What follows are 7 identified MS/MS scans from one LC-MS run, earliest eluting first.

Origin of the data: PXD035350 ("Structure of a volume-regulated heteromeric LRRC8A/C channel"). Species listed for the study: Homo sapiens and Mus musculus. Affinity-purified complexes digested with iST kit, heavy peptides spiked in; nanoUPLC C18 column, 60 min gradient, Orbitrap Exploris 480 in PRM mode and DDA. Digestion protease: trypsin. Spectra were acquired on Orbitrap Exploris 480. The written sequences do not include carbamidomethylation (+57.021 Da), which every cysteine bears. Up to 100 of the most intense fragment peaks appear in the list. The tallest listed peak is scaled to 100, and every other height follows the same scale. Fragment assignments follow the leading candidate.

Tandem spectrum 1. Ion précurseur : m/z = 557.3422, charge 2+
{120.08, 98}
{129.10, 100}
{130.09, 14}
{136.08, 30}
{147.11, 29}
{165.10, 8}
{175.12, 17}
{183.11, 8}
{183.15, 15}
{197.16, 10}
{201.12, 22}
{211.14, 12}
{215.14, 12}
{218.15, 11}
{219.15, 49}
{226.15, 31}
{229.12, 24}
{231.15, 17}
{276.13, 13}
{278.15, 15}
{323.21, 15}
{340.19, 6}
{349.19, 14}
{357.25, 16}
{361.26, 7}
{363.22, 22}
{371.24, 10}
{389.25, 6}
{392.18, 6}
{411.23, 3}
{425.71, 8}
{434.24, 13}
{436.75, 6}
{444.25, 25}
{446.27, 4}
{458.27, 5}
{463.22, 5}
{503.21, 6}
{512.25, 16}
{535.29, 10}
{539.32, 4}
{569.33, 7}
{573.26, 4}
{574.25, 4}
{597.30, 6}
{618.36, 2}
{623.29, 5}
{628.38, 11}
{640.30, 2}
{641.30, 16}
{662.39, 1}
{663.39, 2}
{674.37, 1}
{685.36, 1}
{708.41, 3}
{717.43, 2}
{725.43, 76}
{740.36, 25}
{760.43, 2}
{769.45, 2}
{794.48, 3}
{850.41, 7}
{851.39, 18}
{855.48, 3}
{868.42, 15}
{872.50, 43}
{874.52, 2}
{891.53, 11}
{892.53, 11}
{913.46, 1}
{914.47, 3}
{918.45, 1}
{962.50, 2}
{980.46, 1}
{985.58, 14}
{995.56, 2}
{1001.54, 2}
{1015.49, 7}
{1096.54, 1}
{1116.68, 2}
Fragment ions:
mz,ion
175.12,y(1)
371.24,y(3)
458.27,y(4)
628.38,y(6)
725.43,y(7)
363.22,y(7)++
872.50,y(8)
436.75,y(8)++
985.58,y(9)
389.25,b(3)
708.41,y(7)-NH3
855.48,y(8)-NH3
361.26,a(3)
120.08,immonium F
ID: KIFPGLSPVR 99%
Probable second peptide in the scan: VFQVEYAMK (2+), giving y(1) 147.11, y(2) 278.15, y(3) 349.19, y(4) 512.25, y(5) 641.30, y(6) 740.36, y(7) 868.42, y(8) 1015.49

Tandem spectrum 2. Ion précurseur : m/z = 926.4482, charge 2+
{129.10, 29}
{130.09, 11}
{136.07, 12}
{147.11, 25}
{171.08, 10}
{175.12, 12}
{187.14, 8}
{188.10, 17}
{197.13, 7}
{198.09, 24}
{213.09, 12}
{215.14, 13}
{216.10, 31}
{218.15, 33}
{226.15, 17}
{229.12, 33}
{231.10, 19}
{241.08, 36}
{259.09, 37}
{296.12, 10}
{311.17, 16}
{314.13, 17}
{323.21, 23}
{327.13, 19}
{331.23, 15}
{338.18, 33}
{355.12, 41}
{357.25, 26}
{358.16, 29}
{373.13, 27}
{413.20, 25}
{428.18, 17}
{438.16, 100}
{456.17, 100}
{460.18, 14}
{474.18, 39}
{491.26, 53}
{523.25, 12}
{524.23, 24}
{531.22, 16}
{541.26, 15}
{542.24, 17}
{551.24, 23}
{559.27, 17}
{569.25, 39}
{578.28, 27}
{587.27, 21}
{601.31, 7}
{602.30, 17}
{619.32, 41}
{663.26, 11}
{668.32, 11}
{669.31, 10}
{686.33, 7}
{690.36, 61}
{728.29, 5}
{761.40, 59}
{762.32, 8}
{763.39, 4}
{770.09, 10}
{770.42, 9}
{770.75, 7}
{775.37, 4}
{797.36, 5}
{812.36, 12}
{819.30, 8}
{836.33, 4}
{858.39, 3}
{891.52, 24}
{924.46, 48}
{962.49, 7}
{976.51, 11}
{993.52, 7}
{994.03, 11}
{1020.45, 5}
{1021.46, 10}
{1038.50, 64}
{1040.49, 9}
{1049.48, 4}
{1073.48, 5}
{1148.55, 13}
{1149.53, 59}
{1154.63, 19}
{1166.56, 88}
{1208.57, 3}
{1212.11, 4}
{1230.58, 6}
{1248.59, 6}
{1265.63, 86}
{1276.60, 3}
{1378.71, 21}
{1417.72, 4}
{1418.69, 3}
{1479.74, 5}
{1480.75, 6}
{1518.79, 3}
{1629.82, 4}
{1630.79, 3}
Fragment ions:
mz,ion
147.11,y(1)
218.15,y(2)
331.23,y(3)
491.26,y(4)
619.32,y(5)
690.36,y(6)
761.40,y(7)
924.46,y(8)
1038.50,y(9)
1166.56,y(10)
1265.63,y(11)
1378.71,y(12)
259.09,b(2)
373.13,b(3)
474.18,b(4)
587.27,b(5)
686.33,b(6)
129.10,y(1)-H2O
130.09,y(1)-NH3
602.30,y(5)-NH3
1149.53,y(10)-NH3
241.08,b(2)-H2O
355.12,b(3)-H2O
456.17,b(4)-H2O
569.25,b(5)-H2O
668.32,b(6)-H2O
669.31,b(6)-NH3
797.36,b(7)-NH3
231.10,a(2)
559.27,a(5)
187.14,int. TL-CO
188.10,int. NT-CO
197.13,int. TL-H2O
198.09,int. NT-H2O
215.14,int. TL
216.10,int. NT
136.07,immonium Y
ID: EENTLVQNYAAQCIAK 99%

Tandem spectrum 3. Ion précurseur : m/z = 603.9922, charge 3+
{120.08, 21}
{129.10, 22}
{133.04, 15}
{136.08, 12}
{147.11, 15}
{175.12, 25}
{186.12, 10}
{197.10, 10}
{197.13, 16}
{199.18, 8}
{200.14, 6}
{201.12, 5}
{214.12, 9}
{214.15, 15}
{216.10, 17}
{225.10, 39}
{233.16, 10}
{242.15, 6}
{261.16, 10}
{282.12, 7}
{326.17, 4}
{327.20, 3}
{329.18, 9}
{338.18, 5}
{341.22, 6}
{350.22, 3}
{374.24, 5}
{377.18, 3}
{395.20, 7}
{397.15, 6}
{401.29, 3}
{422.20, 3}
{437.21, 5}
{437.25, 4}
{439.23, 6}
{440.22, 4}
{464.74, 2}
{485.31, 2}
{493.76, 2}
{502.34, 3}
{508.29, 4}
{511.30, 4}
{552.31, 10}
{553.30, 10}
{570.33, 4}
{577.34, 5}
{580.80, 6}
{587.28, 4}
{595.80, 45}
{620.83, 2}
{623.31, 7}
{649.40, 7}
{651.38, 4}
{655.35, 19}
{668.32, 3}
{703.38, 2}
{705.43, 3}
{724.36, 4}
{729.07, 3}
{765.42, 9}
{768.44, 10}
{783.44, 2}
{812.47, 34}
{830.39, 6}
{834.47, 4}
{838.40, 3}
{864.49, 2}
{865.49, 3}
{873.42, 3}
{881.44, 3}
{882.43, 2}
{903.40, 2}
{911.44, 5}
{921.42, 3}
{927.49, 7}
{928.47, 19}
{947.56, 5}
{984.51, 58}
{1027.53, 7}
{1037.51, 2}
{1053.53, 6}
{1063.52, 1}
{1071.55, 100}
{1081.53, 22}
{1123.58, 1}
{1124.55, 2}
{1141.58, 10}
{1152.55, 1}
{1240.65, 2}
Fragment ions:
mz,ion
147.11,y(1)
261.16,y(2)
374.24,y(3)
511.30,y(4)
655.35,y(6)
768.44,y(7)
928.47,y(8)
464.74,y(8)++
1027.53,y(9)
1141.58,y(10)
1240.65,y(11)
620.83,y(11)++
242.15,b(2)
570.33,b(5)
783.44,b(7)
129.10,y(1)-H2O
911.44,y(8)-NH3
1123.58,y(10)-H2O
1124.55,y(10)-NH3
326.17,b(3)-NH3
439.23,b(4)-H2O
440.22,b(4)-NH3
552.31,b(5)-H2O
553.30,b(5)-NH3
651.38,b(6)-H2O
765.42,b(7)-H2O
864.49,b(8)-H2O
865.49,b(8)-NH3
214.15,a(2)
327.20,int. NLV
329.18,int. LTN
338.18,int. SHI
395.20,int. LGSH
133.04,immonium C(cam)
ID: QLTNLVNVCLGSHINK 99%
Probable second peptide in the scan: HSGDYFTLLR (2+), giving y(1) 175.12, b(2) 225.10, b(3) 282.12, b(4) 397.15, y(3) 401.29, y(4) 502.34, y(5) 649.40, y(6) 812.47, y(7) 927.49, y(8) 984.51, y(9) 1071.55

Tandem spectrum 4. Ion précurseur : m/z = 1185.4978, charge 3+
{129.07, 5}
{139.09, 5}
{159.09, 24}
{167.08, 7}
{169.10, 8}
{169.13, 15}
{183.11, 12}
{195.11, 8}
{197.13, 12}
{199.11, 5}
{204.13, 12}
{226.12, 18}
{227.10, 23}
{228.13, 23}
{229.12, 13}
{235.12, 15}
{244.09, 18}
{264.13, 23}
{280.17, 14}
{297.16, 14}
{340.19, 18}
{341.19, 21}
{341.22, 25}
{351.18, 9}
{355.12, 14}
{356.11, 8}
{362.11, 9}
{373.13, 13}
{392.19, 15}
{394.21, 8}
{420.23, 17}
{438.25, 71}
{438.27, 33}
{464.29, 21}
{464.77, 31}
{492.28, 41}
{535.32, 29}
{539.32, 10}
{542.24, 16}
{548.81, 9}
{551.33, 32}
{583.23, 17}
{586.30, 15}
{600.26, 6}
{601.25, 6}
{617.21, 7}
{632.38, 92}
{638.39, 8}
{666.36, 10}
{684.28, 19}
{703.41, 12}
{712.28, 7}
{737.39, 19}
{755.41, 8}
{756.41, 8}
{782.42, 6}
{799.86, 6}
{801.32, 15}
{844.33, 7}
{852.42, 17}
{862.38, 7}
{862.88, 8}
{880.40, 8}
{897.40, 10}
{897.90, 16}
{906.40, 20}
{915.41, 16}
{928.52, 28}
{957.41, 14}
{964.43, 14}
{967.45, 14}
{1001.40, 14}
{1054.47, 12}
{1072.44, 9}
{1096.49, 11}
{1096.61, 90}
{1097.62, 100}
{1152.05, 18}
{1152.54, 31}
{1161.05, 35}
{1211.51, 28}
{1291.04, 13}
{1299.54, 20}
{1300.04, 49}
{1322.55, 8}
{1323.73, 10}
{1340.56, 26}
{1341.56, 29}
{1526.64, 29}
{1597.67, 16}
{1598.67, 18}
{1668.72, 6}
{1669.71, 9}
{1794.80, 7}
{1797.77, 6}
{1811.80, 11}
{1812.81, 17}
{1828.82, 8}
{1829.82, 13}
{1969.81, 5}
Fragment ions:
mz,ion
204.13,y(2)
341.19,y(3)
438.25,y(4)
551.33,y(5)
666.36,y(6)
737.39,y(7)
852.42,y(8)
967.45,y(9)
1096.49,y(10)
1211.51,y(11)
1340.56,y(12)
1526.64,y(13)
1597.67,y(14)
1668.72,y(15)
1797.77,y(16)
1969.81,y(18)
1299.54,y(24)++
129.07,b(2)
228.13,b(3)
600.26,b(6)
844.33,b(8)
957.41,b(9)
1054.47,b(10)
420.23,y(4)-H2O
1322.55,y(12)-H2O
1291.04,y(24)-NH3++
583.23,b(6)-NH3
712.28,b(7)-NH3
340.19,int. LPE
355.12,int. ENE-H2O
373.13,int. ENE
542.24,int. PELSD
159.09,immonium W
1300.04,y(24)++ iso1
1341.56,y(12) iso1
1598.67,y(14) iso1
1669.71,y(15) iso1
ID: GAVENEEDLPELSDSGDEAAWEDEDDADLPHGK 99%

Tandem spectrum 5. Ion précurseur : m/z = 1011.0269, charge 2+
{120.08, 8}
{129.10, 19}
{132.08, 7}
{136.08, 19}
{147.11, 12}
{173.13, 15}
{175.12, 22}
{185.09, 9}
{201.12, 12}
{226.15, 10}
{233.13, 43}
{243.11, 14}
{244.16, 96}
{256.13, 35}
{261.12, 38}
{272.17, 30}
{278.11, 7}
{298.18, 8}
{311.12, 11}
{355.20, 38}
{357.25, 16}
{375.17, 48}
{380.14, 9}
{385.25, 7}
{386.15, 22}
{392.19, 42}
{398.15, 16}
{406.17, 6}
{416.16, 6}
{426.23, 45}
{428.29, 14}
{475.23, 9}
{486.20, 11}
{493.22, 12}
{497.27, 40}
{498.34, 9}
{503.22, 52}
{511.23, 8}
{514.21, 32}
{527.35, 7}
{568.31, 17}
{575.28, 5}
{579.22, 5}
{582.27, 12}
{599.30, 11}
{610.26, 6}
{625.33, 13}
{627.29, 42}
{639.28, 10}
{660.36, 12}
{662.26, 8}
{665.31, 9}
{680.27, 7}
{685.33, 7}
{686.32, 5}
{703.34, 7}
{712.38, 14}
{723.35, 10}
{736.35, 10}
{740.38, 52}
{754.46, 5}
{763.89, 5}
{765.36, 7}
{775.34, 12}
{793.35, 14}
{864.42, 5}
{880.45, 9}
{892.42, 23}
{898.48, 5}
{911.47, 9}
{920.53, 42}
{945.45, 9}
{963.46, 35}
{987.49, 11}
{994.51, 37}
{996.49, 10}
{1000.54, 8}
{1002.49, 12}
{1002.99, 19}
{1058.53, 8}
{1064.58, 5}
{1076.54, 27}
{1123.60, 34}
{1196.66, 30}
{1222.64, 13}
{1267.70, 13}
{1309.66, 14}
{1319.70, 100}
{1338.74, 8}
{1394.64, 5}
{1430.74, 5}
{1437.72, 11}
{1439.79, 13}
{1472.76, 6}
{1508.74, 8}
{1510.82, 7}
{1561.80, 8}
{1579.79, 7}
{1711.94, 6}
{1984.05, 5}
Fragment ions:
mz,ion
175.12,y(1)
1000.54,y(9)
1196.66,y(11)
1267.70,y(12)
1338.74,y(13)
1439.79,y(14)
1510.82,y(15)
311.12,b(2)
398.15,b(3)
511.23,b(4)
582.27,b(5)
380.14,b(3)-H2O
493.22,b(4)-H2O
665.31,b(6)-H2O
736.35,b(7)-H2O
ID: (+42.01)-MHSLATAAPVPTTLAQVDR 90%

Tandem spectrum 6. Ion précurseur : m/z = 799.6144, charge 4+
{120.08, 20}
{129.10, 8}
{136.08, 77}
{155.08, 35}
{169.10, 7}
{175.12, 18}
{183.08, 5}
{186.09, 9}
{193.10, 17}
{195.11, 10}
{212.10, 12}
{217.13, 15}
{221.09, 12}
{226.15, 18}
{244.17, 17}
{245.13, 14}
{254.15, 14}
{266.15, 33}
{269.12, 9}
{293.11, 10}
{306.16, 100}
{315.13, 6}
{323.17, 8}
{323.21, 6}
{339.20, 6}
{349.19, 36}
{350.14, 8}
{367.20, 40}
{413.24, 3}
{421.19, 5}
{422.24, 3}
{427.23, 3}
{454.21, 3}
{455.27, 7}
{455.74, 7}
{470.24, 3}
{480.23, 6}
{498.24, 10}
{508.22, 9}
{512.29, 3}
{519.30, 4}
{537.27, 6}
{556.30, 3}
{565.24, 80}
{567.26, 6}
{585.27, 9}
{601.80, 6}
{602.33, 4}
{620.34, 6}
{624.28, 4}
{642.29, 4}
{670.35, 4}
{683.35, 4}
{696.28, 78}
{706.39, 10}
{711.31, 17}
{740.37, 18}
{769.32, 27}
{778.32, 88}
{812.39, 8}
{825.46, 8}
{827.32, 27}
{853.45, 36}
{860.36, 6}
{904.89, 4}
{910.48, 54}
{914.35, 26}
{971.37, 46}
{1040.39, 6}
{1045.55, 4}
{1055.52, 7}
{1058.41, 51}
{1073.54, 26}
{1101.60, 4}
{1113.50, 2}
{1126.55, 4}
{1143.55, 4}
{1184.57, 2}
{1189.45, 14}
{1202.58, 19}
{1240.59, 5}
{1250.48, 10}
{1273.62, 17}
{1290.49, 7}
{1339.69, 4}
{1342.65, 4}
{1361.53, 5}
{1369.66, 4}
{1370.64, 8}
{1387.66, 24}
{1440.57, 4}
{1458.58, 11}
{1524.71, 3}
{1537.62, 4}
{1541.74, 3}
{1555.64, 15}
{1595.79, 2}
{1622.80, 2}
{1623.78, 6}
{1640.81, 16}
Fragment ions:
mz,ion
175.12,y(1)
306.16,y(2)
421.19,y(3)
508.22,y(4)
565.24,y(5)
696.28,y(6)
827.32,y(7)
914.35,y(8)
971.37,y(9)
1058.41,y(10)
1189.45,y(11)
1290.49,y(12)
1361.53,y(13)
1458.58,y(14)
1555.64,y(15)
778.32,y(15)++
904.89,y(18)++
245.13,b(2)
455.27,b(4)
512.29,b(5)
683.35,b(8)
740.37,b(9)
853.45,b(10)
910.48,b(11)
1073.54,b(12)
1202.58,b(13)
1273.62,b(14)
1387.66,b(15)
1541.74,b(17)
1640.81,b(18)
1040.39,y(10)-H2O
1440.57,y(14)-H2O
1537.62,y(15)-H2O
769.32,y(15)-H2O++
1184.57,b(13)-H2O
1369.66,b(15)-H2O
1370.64,b(15)-NH3
1622.80,b(18)-H2O
1623.78,b(18)-NH3
217.13,a(2)
825.46,a(10)
1045.55,a(12)
155.08,int. PG
169.10,int. PA
186.09,int. AN
193.10,int. GY-CO
195.11,int. PP
212.10,int. NP
221.09,int. GY
254.15,int. PGV
266.15,int. PPA
269.12,int. NPG
293.11,int. YE
315.13,int. EAN
350.14,int. GYE
367.20,int. PPAT
422.24,int. PPLGG
498.24,int. PPATM
585.27,int. PPATMS
120.08,immonium F
136.08,immonium Y
ID: FPPLGGGGGIGYEANPGVPPATMSGSMMGSDMR 85%; alternatively PFPLGGGGGIGYEANPGVPPATMSGSMMGSDMR 15%

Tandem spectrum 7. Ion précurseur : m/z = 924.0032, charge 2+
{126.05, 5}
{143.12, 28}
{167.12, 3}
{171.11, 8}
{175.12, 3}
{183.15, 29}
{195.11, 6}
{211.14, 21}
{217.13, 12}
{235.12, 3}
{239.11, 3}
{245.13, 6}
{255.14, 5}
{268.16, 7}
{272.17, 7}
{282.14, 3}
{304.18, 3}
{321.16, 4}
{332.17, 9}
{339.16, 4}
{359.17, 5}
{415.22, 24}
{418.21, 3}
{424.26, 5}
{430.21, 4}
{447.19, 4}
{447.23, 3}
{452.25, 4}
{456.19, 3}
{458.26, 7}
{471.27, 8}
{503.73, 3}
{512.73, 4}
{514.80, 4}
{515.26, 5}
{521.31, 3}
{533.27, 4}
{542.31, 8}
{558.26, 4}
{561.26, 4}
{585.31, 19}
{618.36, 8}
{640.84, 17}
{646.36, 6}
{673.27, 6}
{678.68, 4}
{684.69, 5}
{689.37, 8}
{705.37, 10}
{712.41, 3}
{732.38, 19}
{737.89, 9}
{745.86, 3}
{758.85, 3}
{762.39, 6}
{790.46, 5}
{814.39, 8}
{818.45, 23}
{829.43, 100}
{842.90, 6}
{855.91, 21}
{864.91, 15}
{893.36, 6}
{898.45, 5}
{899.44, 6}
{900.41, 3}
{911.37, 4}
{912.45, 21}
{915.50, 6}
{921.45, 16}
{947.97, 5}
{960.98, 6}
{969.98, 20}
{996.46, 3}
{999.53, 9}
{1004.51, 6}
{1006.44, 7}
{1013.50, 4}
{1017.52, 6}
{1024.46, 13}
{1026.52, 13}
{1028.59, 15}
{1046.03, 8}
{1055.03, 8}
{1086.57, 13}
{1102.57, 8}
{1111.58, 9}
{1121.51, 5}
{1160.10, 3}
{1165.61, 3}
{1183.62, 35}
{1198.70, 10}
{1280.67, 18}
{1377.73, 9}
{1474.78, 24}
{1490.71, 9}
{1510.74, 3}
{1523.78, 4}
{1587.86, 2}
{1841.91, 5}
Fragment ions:
mz,ion
175.12,y(1)
900.41,y(6)
1013.50,y(7)
1523.78,y(12)
762.39,y(12)++
211.14,b(2)
996.46,y(7)-NH3
183.15,a(2)
ID: IPLPVSNILWEHCIR 90%
Probable second peptide in the scan: AVPIPPHPIYIPPSMMEHTLPPPPSGLPFNAQPR (4+), giving b(2) 171.11, b(3) 268.16, y(2) 272.17, y(4) 471.27, y(5) 585.31, b(7) 712.41, y(6) 732.38, y(7) 829.43, y(9) 999.53, y(10) 1086.57, y(11) 1183.62, b(11) 1198.70, y(12) 1280.67, y(13) 1377.73, y(14) 1474.78, y(15) 1587.86